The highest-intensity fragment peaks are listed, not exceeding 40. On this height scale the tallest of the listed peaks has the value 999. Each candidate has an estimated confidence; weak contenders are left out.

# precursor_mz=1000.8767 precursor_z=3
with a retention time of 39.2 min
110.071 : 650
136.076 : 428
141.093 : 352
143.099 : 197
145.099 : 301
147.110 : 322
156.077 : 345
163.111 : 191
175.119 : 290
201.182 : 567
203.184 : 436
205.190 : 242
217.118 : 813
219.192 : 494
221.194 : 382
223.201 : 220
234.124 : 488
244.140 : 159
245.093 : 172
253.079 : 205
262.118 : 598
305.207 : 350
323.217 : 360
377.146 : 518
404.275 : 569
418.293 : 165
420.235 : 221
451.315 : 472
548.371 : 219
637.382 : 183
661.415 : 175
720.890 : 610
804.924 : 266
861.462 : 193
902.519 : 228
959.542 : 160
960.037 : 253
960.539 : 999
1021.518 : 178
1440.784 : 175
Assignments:
m/z 451.315: y1
m/z 637.382: y3
m/z 1440.784: b10
m/z 720.890: b10 2+
m/z 804.924: b12 2+
m/z 861.462: b13 2+
m/z 960.037: b15-H2O 2+
m/z 110.071: immonium H
ID: [iTRAQ8plex]-RLEAELASHEPAIQSVQEAGEK[iTRAQ8plex]
Confidence: toss-up, 60%
Neutral mass: 2999.608 Da

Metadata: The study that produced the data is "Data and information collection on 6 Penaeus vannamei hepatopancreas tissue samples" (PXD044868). The biological source of the sample is Penaeus vannamei. Conditions of this sample: material: hepatopancreas; treatment: white spot syndrome virus infection; time: 12 h post infection. The proteins had been digested by trypsin. Data acquired on Q Exactive HF.